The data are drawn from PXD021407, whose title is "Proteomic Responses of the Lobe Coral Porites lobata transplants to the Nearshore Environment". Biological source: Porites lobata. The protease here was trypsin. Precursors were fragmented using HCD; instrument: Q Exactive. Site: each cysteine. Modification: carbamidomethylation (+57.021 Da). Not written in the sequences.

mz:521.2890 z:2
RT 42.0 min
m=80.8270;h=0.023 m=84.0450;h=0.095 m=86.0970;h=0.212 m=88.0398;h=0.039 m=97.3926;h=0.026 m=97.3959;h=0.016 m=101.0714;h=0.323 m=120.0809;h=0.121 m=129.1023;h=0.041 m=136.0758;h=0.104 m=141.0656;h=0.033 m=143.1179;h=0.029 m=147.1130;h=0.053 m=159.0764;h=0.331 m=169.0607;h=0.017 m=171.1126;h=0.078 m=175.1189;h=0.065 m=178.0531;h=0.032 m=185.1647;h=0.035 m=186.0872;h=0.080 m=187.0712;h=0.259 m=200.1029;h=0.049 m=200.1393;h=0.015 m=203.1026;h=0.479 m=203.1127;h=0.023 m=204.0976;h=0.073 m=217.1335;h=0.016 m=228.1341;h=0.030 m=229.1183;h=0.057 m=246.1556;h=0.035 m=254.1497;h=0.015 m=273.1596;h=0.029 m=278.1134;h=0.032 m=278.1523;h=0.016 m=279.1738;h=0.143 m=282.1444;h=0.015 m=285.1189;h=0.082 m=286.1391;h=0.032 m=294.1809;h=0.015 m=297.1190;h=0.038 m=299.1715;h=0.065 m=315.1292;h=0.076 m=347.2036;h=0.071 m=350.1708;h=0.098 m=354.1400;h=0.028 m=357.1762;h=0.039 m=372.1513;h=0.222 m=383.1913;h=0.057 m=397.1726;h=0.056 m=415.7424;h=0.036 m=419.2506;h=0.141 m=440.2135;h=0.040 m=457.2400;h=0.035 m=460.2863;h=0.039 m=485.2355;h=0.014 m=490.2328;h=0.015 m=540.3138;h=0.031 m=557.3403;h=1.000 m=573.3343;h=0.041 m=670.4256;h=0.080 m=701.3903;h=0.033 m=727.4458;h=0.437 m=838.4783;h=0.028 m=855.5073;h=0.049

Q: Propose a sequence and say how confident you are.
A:
  DAQGLPLTAR [high, 99%]

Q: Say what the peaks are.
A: 175.1189 y(1) +R, 246.1556 y(2) +A, 347.2036 y(3) +T, 460.2863 y(4) +L, 557.3403 y(5) +P, 279.1738 y(5)^2, 670.4256 y(6) +L, 727.4458 y(7) +G, 855.5073 y(8) +Q, 187.0712 b(2) +DA, 315.1292 b(3) +Q, 372.1513 b(4) +G, 485.2355 b(5) +L, 540.3138 y(5)-NH3, 838.4783 y(8)-NH3, 419.2506 y(8)-H2O^2, 169.0607 b(2)-H2O, 297.1190 b(3)-H2O, 354.1400 b(4)-H2O, 88.0398 a(1), 159.0764 a(2), 457.2400 a(5), 143.1179 internal GL-CO, 171.1126 internal GL, 186.0872 internal QG, 200.1029 internal AQ, 299.1715 internal QGL, 84.0450 Imm-Q-NH3, 86.0970 Imm-L/I, 101.0714 Imm-Q